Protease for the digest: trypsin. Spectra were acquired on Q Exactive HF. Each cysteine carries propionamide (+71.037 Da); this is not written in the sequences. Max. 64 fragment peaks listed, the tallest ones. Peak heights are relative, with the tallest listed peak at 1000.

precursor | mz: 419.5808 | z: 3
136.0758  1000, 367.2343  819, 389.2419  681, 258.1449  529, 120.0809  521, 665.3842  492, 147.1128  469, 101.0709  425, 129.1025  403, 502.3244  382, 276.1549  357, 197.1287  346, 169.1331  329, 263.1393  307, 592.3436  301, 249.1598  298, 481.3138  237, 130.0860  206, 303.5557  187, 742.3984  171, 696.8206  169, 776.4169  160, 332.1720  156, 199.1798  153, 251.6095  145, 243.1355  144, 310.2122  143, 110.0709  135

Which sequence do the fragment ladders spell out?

The precursor's neutral mass is 1255.721 Da, given m/z 419.5808 and charge 3+.

Start at 19.018 (water plus a proton) and follow the y series from the C-terminus:
y1 147.1128: +128.0950 = K
y2 276.1549: +129.0421 = E
y3 389.2419: +113.0870 = L/I
y4 502.3244: +113.0825 = L/I
y5 665.3842: +163.0598 = Y
Last y ion to whole peptide (MH+): 591.34 = an open gap

Stepping through the b ions from the N-terminus, beginning from a proton (1.007):
b2 197.1287: +196.1214 = perhaps P + V (order unknown)
b3 310.2122: +113.0835 = L/I
b4 367.2343: +57.0221 = G
b6 592.3436: +225.1093 = perhaps P + Q (order unknown)

Together the steps give [196.1214]LG[225.1093]YLLEK, with each open stretch written as its mass. L is written for L/I.

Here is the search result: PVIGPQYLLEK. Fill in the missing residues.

196.1214 Da is PV, whose residues add up to 196.121.
225.1093 Da is PQ, whose residues add up to 225.111.
Its calculated mass is 1255.718 Da, and the precursor gives 1255.721.

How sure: very strong
Matched peaks: {"imm Q": 101.0709, "y1-H2O": 129.1025, "y1-NH3": 130.0860, "imm Y": 136.0758, "y1": 147.1128, "a2": 169.1331, "b2": 197.1287, "internal LE": 243.1355, "y2-H2O": 258.1449, "y2": 276.1549, "b3": 310.2122, "b4": 367.2343, "y3": 389.2419, "y4": 502.3244, "b6": 592.3436, "y5": 665.3842, "y6-NH3": 776.4169}